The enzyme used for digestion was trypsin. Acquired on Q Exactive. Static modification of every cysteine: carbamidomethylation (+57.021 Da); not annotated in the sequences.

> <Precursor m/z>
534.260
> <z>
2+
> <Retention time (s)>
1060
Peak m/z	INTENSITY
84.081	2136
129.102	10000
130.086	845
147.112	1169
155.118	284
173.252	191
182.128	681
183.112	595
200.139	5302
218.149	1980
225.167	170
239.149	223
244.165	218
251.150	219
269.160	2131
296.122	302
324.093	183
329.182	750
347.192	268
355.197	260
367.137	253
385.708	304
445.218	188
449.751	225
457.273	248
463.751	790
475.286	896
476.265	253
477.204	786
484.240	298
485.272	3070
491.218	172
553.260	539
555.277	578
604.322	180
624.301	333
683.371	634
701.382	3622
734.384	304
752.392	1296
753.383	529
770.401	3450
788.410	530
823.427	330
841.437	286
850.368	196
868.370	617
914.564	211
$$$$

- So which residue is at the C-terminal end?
  K, that is, lysine.

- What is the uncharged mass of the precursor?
  Neutral mass = 2 × (m/z − 1.00728) = 1066.505 Da.

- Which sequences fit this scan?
  1. AKS[Phospho]PEKEAK [0.99]

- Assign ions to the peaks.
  {"y1-18": 129.10, "b2": 200.14, "y6": 701.38, "y7-98": 770.40, "prec-98^2": 485.27, "K-17 immonium": 84.08, "b3-98": 269.16, "y2": 218.15, "b7-98": 752.39, "y1": 147.11, "y4": 475.29, "y1-17": 130.09, "y3-18": 329.18, "b2-18": 182.13, "y6-18": 683.37, "y7": 868.37, "b2-17": 183.11, "int(PEKEA)": 555.28, "b8-98": 823.43, "y7-98^2": 385.71, "int(PEKE)": 484.24, "y3": 347.19, "int(PEK)": 355.20, "b3": 367.14, "y4-18": 457.27, "y8-98^2": 449.75, "b7": 850.37, "y5": 604.32}